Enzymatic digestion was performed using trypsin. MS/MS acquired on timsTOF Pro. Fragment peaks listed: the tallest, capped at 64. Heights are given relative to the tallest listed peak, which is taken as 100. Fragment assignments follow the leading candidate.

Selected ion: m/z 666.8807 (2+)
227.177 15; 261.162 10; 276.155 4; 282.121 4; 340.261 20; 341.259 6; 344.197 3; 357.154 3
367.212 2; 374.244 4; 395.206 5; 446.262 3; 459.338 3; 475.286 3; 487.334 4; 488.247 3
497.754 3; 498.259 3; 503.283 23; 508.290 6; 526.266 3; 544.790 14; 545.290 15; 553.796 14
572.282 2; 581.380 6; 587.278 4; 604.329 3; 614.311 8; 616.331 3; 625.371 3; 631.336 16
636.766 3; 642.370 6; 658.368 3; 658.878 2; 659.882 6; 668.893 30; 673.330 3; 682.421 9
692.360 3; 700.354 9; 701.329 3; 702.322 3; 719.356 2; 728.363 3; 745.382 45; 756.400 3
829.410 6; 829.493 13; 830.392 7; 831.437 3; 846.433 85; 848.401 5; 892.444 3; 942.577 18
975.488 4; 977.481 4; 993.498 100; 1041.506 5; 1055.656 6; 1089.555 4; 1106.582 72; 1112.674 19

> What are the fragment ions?
  276.155 y2
  446.262 y4
  503.283 y5
  631.336 y6
  745.382 y7
  846.433 y8
  993.498 y9
  1106.582 y10
  553.796 y10²⁺
  227.177 b2
  340.261 b3
  487.334 b4
  614.311 y6-NH3
  728.363 y7-NH3
  829.410 y8-NH3
  975.488 y9-H2O
  488.247 y9-H2O²⁺
  1089.555 y10-NH3
  544.790 y10-H2O²⁺
  545.290 y10-NH3²⁺
  658.368 p-NH3²⁺
  261.162 internal IF
  357.154 internal NQGG
  374.244 internal IIF

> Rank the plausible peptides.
{"LIIFTNQGGIEK": "almost certain"}

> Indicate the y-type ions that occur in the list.
y2, y4, y5, y6, y7, y8, y9 and y10.

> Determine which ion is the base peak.
m/z 993.498 is y9: the last 9 residues (FTNQGGIEK), charge 1+.

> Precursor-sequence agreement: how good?
Theory gives m/z 666.8797; the error is then +1.5 ppm.